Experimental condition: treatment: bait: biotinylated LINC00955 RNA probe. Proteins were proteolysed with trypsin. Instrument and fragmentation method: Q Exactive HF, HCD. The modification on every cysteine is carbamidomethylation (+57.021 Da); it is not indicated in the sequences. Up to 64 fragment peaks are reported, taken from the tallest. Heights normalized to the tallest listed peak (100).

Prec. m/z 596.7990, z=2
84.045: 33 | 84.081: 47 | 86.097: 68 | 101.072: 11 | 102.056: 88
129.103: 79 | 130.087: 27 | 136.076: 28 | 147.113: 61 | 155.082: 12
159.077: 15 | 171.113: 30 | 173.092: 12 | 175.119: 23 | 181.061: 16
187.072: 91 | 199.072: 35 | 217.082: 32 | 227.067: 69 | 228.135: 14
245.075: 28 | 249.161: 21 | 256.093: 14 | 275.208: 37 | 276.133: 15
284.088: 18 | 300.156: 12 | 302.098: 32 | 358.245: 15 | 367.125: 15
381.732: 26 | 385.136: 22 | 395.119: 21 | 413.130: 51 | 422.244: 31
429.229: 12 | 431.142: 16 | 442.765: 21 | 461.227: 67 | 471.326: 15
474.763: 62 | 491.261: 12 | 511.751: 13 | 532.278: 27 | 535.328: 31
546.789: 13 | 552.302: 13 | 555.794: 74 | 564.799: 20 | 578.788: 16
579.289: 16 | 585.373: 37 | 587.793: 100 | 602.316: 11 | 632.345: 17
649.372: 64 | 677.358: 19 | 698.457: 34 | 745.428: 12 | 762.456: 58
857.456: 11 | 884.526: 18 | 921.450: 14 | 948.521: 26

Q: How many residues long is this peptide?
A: The peptide is 10 residues long.

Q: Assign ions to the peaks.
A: 147.113 [y1]; 275.208 [y2]; 422.244 [y3]; 535.328 [y4]; 649.372 [y5]; 762.456 [y6]; 381.732 [y6++]; 948.521 [y8]; 474.763 [y8++]; 532.278 [y9++]; 245.075 [b2]; 302.098 [b3]; 431.142 [b4]; 129.103 [y1-H2O]; 130.087 [y1-NH3]; 358.245 [y3-CH4SO]; 585.373 [y5-CH4SO]; 632.345 [y5-NH3]; 698.457 [y6-CH4SO]; 745.428 [y6-NH3]; 884.526 [y8-CH4SO]; 442.765 [y8-CH4SO++]; 227.067 [b2-H2O]; 284.088 [b3-H2O]; 413.130 [b4-H2O]; 102.056 [a1]; 217.082 [a2]; 564.799 [parent-CH4SO++]; 587.793 [parent-H2O++]; 159.077 [GE-CO internal]; 187.072 [GE internal]; 228.135 [LN internal]; 300.156 [GEL internal]; 84.045 [imm. E-H2O]; 84.081 [imm. K-NH3]; 86.097 [imm. L/I]

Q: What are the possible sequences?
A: EDGELNLM(ox)KK
Confidence in the match: confident

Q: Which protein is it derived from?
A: FACT complex subunit SPT16 (SUPT16H, Q9Y5B9), residues 176 to 185.